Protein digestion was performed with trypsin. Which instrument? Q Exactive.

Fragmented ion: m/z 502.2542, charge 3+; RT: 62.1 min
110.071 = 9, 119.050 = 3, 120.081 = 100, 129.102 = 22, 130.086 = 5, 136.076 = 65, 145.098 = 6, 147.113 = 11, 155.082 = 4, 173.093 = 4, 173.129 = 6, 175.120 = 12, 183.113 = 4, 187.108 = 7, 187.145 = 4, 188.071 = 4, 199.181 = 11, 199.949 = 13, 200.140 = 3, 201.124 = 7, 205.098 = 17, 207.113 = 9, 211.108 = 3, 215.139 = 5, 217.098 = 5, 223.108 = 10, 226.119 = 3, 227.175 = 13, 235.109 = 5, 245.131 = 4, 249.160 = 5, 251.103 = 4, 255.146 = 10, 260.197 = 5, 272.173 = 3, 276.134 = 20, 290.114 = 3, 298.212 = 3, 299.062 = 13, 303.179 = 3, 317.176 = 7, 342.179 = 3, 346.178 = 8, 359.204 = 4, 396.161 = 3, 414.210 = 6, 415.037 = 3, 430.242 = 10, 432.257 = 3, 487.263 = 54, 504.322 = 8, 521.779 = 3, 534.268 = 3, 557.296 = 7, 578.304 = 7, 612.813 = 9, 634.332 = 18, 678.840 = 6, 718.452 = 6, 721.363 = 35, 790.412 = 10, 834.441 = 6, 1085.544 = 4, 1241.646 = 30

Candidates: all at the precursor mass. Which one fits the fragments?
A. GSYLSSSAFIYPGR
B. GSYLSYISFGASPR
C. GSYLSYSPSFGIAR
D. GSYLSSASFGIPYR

The answer is B, GSYLSYISFGASPR.

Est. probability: 99%
Labelled peaks: 120.081 (F immonium); 136.076 (Y immonium); 173.129 (internal LS-CO); 175.120 (y1+); 183.113 (internal LS-H2O); 201.124 (internal LS); 205.098 (internal FG); 207.113 (y4-NH3++); 217.098 (internal SF-H2O); 223.108 (internal SY-CO); 235.109 (internal SF); 251.103 (internal SY); 255.146 (y2-NH3+); 272.173 (y2+); 276.134 (internal FGA); 290.114 (b3-H2O+); 342.179 (y3-NH3+); 359.204 (y3+); 430.242 (y4+); 487.263 (y5+); 534.268 (y10-NH3++); 634.332 (y6+); 721.363 (y7+); 834.441 (y8+)